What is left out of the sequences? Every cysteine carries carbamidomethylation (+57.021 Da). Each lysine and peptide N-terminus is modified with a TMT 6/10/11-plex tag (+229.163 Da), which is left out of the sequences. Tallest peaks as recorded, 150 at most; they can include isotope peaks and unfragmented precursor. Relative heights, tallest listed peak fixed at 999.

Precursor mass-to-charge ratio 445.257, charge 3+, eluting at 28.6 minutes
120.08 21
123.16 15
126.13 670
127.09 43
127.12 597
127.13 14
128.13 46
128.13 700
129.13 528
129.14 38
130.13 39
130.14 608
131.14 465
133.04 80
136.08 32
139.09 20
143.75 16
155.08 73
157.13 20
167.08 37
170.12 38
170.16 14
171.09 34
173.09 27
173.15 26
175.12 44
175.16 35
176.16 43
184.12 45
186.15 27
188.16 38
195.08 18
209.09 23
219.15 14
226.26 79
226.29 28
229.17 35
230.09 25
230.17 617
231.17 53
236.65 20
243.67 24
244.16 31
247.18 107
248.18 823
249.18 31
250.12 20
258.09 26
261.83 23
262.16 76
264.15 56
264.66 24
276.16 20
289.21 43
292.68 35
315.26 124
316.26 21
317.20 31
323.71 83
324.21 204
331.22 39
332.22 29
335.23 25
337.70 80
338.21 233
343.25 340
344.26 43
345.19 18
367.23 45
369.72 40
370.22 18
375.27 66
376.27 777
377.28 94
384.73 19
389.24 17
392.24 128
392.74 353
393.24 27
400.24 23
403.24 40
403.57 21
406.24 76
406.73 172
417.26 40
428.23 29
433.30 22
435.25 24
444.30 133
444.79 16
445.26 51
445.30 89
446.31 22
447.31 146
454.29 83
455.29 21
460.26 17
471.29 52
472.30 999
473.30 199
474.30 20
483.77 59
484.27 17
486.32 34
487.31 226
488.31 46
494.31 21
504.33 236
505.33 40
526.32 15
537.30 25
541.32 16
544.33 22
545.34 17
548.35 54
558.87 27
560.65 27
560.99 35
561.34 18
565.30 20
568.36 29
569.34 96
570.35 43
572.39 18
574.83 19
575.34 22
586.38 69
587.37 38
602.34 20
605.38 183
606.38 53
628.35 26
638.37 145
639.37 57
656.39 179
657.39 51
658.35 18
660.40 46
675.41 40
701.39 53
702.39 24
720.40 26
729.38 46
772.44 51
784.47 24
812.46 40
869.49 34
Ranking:
1. IEPCTQK (prob. 98%)
Formula: C52[13C]8H102N12[15N]2O17S
Monoisotopic mass: 1332.7477 Da
Cleavages seen: 6 of 6
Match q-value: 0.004
From protein: CD320 antigen (CD320, Q9NPF0)
Protein positions: 91-97
Precursor neutral mass: 1332.749 Da
Residues whose order the peaks leave open: none
Assignments: 472.30 -> b2 | 376.27 -> y1 | 128.13 -> tag reporter | 126.13 -> tag reporter | 230.17 -> cleaved tag | 130.14 -> tag reporter | 127.12 -> tag reporter | 129.13 -> tag reporter | 131.14 -> tag reporter | 343.25 -> b1 | 504.33 -> y2 | 487.31 -> y2-NH3 | 473.30 -> b2 M+1 | 605.38 -> y3 | 315.26 -> a1 | 569.34 -> b3 | 377.28 -> y1 M+1 | 454.29 -> b2-H2O | 133.04 -> immonium C(cam) | 231.17 -> cleaved tag M+1 | 606.38 -> y3 M+1 | 701.39 -> a4 | 729.38 -> b4 | 128.13 -> tag reporter | 488.31 -> y2-NH3 M+1 | 570.35 -> b3 M+1 | 344.26 -> b1 M+1 | 505.33 -> y2 M+1 | 130.13 -> tag reporter | 129.14 -> tag reporter | 244.16 -> y2-NH3++ | 702.39 -> a4 M+1 | 316.26 -> a1 M+1 | 455.29 -> b2-H2O M+1 | 474.30 -> b2 M+2 | 127.13 -> tag reporter

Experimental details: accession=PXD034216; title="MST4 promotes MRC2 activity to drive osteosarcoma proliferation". Sample source (organism): Homo sapiens. Experimental condition: strain: SaOS-2; material: osteosarcoma cells; tmt mix: MST4 overexpression and empty vector control, three replicates each. The peptides come from proteins digested with trypsin. MS/MS on Orbitrap Fusion, fragmentation by HCD.